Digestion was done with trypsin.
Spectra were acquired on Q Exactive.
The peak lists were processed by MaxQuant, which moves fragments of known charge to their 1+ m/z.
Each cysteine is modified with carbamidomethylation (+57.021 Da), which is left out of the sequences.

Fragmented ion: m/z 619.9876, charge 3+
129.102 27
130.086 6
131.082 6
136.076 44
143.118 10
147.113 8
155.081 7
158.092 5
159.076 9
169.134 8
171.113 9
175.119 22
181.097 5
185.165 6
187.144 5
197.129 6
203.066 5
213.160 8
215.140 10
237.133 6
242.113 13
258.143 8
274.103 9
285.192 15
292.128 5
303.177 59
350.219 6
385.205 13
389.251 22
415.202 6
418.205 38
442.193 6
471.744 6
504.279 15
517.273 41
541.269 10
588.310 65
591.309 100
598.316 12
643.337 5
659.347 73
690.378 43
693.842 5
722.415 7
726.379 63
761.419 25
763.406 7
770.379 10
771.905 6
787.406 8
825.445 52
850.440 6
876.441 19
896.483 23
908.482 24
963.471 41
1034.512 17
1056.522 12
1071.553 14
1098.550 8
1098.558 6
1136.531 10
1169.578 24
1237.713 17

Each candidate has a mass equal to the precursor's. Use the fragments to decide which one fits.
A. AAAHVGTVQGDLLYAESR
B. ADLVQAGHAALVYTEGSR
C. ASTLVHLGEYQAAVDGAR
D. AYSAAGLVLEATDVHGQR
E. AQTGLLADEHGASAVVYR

Which one? C, ASTLVHLGEYQAAVDGAR. b and y ions matched: 1 for A, 3 for B, 14 for C, 2 for D and 1 for E.

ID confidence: 0.99
Labelled peaks:
ion	m/z
y7	659.347
y6	588.310
y3	303.177
imm(Y)	136.076
y5	517.273
y4	418.205
b9	908.482
y1	175.119
b10	1071.553
b3-18	242.113
y8-18^2	385.205
internal TL	215.140
y8-17	770.379
internal LG-28	143.118
y11	1136.531
b2	159.076
internal LG	171.113
y8	787.406
internal LV	213.160
b7	722.415
a2	131.082
y16^2	850.440
internal LV-28	185.165
internal TL-18	197.129
internal VH	237.133
internal LVH	350.219
internal TL-28	187.144
y13^2	693.842
internal YQ	292.128
y1-17	158.092